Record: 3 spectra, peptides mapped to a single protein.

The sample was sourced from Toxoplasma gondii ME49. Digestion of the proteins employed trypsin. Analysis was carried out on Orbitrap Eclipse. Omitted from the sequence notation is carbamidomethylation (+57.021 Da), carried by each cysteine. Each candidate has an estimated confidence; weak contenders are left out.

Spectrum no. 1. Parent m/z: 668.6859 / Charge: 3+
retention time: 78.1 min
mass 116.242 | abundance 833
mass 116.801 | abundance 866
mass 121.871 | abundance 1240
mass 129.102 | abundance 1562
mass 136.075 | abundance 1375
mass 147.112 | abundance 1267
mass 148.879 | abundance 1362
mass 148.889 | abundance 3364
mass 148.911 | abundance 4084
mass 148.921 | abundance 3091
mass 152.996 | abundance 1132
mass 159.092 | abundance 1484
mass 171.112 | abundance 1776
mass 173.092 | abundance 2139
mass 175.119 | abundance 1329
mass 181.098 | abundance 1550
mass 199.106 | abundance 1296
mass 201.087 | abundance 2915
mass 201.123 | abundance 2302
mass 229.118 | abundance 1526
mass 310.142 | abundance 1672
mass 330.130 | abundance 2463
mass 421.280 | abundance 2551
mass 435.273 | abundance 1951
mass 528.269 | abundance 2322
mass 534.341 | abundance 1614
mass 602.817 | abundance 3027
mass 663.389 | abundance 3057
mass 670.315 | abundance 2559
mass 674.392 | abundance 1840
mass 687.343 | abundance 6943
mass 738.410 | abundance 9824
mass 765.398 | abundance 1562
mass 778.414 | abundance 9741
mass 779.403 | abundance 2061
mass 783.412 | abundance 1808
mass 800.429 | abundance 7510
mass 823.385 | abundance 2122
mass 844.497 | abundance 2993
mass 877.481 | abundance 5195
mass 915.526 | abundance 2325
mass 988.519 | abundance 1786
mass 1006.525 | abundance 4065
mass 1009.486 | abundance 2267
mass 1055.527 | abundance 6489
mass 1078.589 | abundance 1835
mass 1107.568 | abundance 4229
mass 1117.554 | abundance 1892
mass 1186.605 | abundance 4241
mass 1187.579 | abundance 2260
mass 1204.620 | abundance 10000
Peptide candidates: {"KQSTAGNLPTEVDEVFLR": "firm, 99%"}
Identified fragments:
mz,ion
171.11,internal PT-CO
173.09,internal TA
175.12,y1
181.10,internal PT-H2O
199.11,internal PT
201.12,internal EV-CO
229.12,internal EV
435.27,y3
534.34,y4
602.82,y10++
663.39,y5
670.32,b7-NH3
687.34,b7
778.41,y6
800.43,b8
877.48,y7
988.52,y8-H2O
1006.53,y8
1107.57,y9
1186.61,y10-H2O
1204.62,y10

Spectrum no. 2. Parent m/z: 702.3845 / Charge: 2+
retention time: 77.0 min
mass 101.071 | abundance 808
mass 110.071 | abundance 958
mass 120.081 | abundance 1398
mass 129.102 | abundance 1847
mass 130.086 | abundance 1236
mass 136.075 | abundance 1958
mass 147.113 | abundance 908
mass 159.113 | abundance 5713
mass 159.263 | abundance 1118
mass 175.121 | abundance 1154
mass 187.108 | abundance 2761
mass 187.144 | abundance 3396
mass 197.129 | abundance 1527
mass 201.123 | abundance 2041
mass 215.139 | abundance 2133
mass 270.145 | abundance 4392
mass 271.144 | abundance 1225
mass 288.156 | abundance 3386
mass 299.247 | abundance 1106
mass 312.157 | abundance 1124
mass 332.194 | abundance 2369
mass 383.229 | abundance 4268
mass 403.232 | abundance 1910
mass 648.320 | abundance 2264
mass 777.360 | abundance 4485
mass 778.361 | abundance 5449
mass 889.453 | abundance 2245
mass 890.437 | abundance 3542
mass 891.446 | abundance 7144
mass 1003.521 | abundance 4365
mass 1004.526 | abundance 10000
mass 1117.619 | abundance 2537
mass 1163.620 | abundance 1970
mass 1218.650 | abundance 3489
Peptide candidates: {"SVTILLENMAGQK": "firm, 99%"}
Identified fragments:
mz,ion
101.07,immonium Q
129.10,y1-H2O
130.09,y1-NH3
147.11,y1
159.11,a2
187.11,b2
187.14,internal TI-CO
197.13,internal TI-H2O
201.12,internal VT
215.14,internal TI
270.15,b3-H2O
288.16,b3
332.19,y3
383.23,b4-H2O
403.23,y4
648.32,y6
777.36,y7
890.44,y8
1003.52,y9

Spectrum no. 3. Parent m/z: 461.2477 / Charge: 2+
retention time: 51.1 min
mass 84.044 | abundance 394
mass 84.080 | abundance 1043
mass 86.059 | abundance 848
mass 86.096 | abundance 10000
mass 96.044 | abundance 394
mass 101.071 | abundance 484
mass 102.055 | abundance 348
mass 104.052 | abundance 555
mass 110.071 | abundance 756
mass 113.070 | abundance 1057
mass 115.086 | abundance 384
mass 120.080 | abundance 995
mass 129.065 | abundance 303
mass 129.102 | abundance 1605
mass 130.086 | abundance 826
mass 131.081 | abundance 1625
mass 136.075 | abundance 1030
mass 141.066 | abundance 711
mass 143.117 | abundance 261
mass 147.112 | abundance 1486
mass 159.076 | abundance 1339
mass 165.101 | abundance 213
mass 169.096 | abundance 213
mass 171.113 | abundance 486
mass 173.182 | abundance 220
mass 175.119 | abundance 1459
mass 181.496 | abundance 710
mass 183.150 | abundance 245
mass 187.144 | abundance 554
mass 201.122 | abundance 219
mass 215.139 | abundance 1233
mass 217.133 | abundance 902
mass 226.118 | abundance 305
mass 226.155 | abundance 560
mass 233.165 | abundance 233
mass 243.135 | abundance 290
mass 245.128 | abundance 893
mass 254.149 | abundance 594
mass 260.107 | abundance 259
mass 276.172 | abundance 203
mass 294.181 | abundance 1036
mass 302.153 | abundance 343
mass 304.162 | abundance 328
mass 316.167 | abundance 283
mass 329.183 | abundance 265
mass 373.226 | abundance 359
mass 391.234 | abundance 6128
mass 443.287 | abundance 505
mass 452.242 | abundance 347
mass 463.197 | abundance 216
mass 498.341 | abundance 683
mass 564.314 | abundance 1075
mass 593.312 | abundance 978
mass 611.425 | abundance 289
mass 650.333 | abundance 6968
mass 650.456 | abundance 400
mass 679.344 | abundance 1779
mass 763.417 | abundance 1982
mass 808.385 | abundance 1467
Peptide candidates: {"GTLGMAPFK": "firm, 99%"}
Identified fragments:
mz,ion
84.08,immonium K-NH3
86.10,immonium L/I
104.05,immonium M
120.08,immonium F
129.10,y1-H2O
130.09,y1-NH3
131.08,a2
141.07,b2-H2O
143.12,internal LG-CO
147.11,y1
159.08,b2
169.10,internal AP
171.11,internal LG
187.14,internal TL-CO
215.14,internal TL
217.13,internal PF-CO
245.13,internal PF
254.15,b3-H2O
260.11,internal GMA
276.17,y2-H2O
294.18,y2
302.15,internal LGM
316.17,internal APF
329.18,b4
373.23,y3-H2O
391.23,y3
452.24,precursor-H2O++
593.31,y5
650.33,y6
763.42,y7

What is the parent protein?
Endonuclease IV APN (TGME49_288680, S8EZS4).

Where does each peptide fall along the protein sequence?
KQSTAGNLPTEVDEVFLR (354-371), SVTILLENMAGQK (519-531), GTLGMAPFK (617-625).

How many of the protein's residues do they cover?
They cover 6% of the protein, 40 of its 667 residues.